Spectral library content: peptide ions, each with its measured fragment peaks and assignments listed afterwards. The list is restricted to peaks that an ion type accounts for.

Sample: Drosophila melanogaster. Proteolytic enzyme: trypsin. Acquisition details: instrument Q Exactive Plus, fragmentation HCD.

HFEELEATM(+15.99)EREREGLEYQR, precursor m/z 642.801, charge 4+
257.140 157 a2
285.135 288 b2
466.240 36 y3
543.219 34 b4
595.285 97 y4
626.801 775 precursor-CH4SO⁴⁺
627.052 999 precursor-CH4SO⁴⁺ iso1
638.297 109 y15³⁺
638.552 51 precursor-NH3⁴⁺
656.304 33 b5
675.991 48 y16³⁺
719.009 62 y17³⁺
719.342 100 y17³⁺ iso1
756.016 38 b18³⁺
762.022 505 y18³⁺
765.385 30 y6
785.343 51 b6
811.045 539 y19³⁺
Posterior probability: 99%

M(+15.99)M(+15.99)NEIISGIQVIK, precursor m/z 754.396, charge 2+
129.102 194 y1-H2O
130.087 179 y1-NH3
147.113 479 y1
231.080 254 b2-CH4SO
260.197 302 y2
295.078 689 b2
487.324 204 y4
538.164 512 b4
651.249 311 b5
657.428 275 y6
722.398 206 precursor-CH4SO²⁺
744.461 978 y7
857.545 999 y8
970.630 648 y9
1099.678 218 y10
1213.711 510 y11
Posterior probability: 99%

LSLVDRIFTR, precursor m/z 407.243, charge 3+
86.097 750 imm(L/I)
112.087 17 imm(R-NH3)
120.081 110 imm(F)
173.129 191 a2
175.119 89 y1
201.123 106 b2
346.714 149 y5²⁺
404.227 54 y6²⁺
453.761 199 y7²⁺
510.304 571 y8²⁺
544.815 59 y9-H2O²⁺
553.820 999 y9²⁺
790.419 37 y6-NH3
889.489 36 y7-NH3
Posterior probability: 99%

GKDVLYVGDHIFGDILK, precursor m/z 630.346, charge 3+
130.086 568 y1-NH3
136.076 738 imm(Y)
147.113 976 y1
186.124 835 b2
301.151 470 b3
328.186 395 int(DVL)
400.219 330 b4
607.333 429 y11²⁺
688.865 781 y12²⁺
692.400 840 y6
736.401 516 y13-H2O²⁺
745.407 999 y13²⁺
758.876 350 b14²⁺
794.942 518 y14²⁺
805.482 378 y7
852.454 807 y15²⁺
1114.590 573 y10
1213.659 328 y11
Posterior probability: 99%

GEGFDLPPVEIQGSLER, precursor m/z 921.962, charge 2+
175.119 68 y1
187.072 57 b2
244.093 58 b3
320.124 54 int(GFD)
488.178 87 b5-H2O
506.189 57 b5
591.278 74 a6
601.261 70 b6-H2O
612.833 830 y11²⁺
619.272 121 b6
931.486 72 y8
1127.607 175 y10
1224.659 999 y11
1452.775 54 y13
Posterior probability: 99%

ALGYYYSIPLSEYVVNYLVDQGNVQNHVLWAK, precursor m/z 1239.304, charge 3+
377.219 166 a4
384.156 103 int(GYY)
404.229 137 y3
405.212 105 b4
517.314 121 y4
540.282 128 a5
568.277 110 b5
590.285 74 int(PLSEY)
689.351 156 int(PLSEYV)
703.346 66 a6
731.339 88 b6
800.360 90 b7-H2O
818.371 79 b7
913.445 124 b8-H2O
995.543 80 y8
1265.677 121 y11
1376.707 80 y12-NH3
1384.713 185 y24-NH3²⁺
1393.221 999 y24²⁺
1449.757 69 y25²⁺
1450.261 142 y25²⁺ iso1
1493.276 162 y26²⁺
1508.760 263 y13
1574.810 129 y27²⁺
1607.830 159 y14
1656.344 62 y28²⁺
1720.913 132 y15
1883.972 79 y16
1998.020 150 y17
2097.090 92 y18
Posterior probability: 99%